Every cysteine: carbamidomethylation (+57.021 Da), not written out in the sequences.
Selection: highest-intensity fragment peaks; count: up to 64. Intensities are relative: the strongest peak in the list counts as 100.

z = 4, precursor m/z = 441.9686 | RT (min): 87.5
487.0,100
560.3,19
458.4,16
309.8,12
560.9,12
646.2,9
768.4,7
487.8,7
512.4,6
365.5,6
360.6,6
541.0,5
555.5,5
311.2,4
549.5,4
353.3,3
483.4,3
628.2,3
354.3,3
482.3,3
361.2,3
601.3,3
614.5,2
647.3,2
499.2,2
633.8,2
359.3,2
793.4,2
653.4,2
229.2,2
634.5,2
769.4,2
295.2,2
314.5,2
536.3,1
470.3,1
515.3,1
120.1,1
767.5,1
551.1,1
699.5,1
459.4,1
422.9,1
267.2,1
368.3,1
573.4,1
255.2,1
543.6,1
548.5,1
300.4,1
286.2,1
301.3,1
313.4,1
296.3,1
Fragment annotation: y8^2 458.4 | y9^2 +G 487.0 | y10^2 +F 560.3 | y11^2 +F 633.8 | y13^3 +HM 512.4 | b4 499.2 | b5 +F 646.2 | b5-H2O 628.2 | b5 iso1 647.3
Proposed peptide: TEHMFFGADRIDAVR [0.99]
Mods: none; Formula: C77H117N23O23S; Calculated mass: 1763.8413 Da; Matched intensity: 56%; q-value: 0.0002; Stretches of unproven order: T1-E2, H3-M4, A8-R15

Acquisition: Digestion of the proteins employed trypsin. The peptide ions were fragmented by CID. The fragment scans are low resolution (about ±0.5 m/z).